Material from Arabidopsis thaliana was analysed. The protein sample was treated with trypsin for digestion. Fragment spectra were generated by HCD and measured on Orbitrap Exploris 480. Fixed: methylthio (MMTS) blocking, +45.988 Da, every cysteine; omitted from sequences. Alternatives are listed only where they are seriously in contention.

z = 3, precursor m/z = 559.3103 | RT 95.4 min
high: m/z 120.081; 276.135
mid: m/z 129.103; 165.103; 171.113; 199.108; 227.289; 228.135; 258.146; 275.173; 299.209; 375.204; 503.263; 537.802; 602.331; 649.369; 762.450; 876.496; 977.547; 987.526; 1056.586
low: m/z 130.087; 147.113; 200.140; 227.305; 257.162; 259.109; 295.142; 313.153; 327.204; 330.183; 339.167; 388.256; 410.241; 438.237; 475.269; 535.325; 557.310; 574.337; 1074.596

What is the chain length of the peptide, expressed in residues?
Peptide length = 15 residues.

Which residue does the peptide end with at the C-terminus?
The residue is lysine (K).

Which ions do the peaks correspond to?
[(147.113, "y1 +K"), (275.173, "y2 +Q"), (388.256, "y3 +L"), (535.325, "y4 +F"), (649.369, "y5 +N"), (762.450, "y6 +I"), (876.496, "y7 +N"), (977.547, "y8 +T"), (1074.596, "y9 +P"), (537.802, "y9++"), (276.135, "b2 +FQ"), (375.204, "b3 +V"), (503.263, "b5 +AG"), (602.331, "b6 +V"), (129.103, "y1-H2O"), (130.087, "y1-NH3"), (257.162, "y2-H2O"), (258.146, "y2-NH3"), (1056.586, "y9-H2O"), (259.109, "b2-NH3"), (475.269, "a5"), (574.337, "a6"), (171.113, "internal-VA"), (199.108, "internal-PT"), (200.140, "internal-QV-CO"), (228.135, "internal-QV"), (295.142, "internal-PTN-H2O"), (313.153, "internal-PTN"), (327.204, "internal-VAGV"), (120.081, "immonium F")]

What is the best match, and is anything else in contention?
FQVAGVPTNINFLQK (99%)

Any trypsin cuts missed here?
Count: 0.

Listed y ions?
y1, y2, y3, y4, y5, y6, y7, y8 and y9.